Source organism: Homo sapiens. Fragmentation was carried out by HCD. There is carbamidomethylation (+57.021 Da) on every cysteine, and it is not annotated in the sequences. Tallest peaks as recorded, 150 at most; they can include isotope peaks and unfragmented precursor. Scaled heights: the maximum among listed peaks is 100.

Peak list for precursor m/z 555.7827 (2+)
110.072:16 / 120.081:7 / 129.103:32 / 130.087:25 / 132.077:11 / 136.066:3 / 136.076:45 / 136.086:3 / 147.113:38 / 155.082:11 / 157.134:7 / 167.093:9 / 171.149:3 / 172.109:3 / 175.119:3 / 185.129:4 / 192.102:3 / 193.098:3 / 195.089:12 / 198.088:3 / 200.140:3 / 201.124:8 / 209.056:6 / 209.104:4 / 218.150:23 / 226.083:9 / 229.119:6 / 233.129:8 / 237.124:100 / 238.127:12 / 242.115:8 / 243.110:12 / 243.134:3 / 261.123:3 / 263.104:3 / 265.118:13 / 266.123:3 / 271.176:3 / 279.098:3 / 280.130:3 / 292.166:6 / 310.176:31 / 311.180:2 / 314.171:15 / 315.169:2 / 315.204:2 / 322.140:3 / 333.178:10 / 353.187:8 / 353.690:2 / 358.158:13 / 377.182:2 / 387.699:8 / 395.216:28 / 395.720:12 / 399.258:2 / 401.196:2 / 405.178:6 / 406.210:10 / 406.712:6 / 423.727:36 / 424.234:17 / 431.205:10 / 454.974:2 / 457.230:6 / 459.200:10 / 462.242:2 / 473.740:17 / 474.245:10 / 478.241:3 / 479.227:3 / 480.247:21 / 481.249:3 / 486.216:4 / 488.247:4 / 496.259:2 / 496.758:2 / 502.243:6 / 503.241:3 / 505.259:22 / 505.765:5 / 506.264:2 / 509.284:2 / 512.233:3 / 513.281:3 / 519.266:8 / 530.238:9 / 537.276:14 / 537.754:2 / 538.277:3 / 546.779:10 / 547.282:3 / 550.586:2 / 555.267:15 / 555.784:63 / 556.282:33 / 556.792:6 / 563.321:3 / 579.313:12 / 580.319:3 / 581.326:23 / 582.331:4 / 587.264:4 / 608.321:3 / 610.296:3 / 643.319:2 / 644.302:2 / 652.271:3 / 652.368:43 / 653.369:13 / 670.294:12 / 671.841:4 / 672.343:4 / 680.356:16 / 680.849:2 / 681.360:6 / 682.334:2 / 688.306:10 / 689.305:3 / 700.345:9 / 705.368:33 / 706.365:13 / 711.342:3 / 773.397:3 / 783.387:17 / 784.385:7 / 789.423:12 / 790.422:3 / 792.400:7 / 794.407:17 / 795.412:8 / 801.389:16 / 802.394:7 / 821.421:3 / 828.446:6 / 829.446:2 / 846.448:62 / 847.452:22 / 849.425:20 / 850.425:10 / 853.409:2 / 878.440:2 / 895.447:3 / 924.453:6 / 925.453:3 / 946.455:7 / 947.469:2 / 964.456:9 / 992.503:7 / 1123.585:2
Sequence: TYGHAGTIYK - 99%
PTMs: none; Calculated monoisotopic mass: 1109.5506 Da; Precursor mass error: +0.3 ppm; Matched intensity: 58%; Backbone bonds with an ion: 9 of 9; From protein: Kelch-like protein 36 (KLHL36, Q8N4N3); Organism: Homo sapiens; Measured neutral mass: 1109.551 Da; Residues the ladder does not order: none
Fragment annotation: {"110.072": "Imm-H", "129.103": "y1-H2O", "130.087": "y1-NH3", "136.076": "Imm-Y", "147.113": "y1", "167.093": "int. GH-CO", "195.089": "int. GH", "209.104": "int. HA", "237.124": "a2", "238.127": "a2+i", "265.118": "b2", "266.123": "int. GHA", "292.166": "y2-H2O", "310.176": "y2", "311.180": "y2+i", "322.140": "b3", "395.216": "y7^2", "395.720": "y7^2+i", "401.196": "b8^2", "423.727": "y8^2", "431.205": "a4", "459.200": "b4", "496.259": "y9-H2O^2", "496.758": "y9-H2O^2+i", "502.243": "a5", "505.259": "y9^2", "505.765": "y9^2+i", "506.264": "y9^2+2i", "530.238": "b5", "546.779": "parent-H2O^2", "547.282": "parent-H2O^2+i", "555.784": "parent^2", "556.282": "parent^2+i", "563.321": "y5-H2O", "581.326": "y5", "582.331": "y5+i", "587.264": "b6", "652.368": "y6", "653.369": "y6+i", "670.294": "b7-H2O", "688.306": "b7", "689.305": "b7+i", "773.397": "a8", "783.387": "b8-H2O", "784.385": "b8-H2O+i", "789.423": "y7", "790.422": "y7+i", "801.389": "b8", "802.394": "b8+i", "846.448": "y8", "847.452": "y8+i", "964.456": "b9"}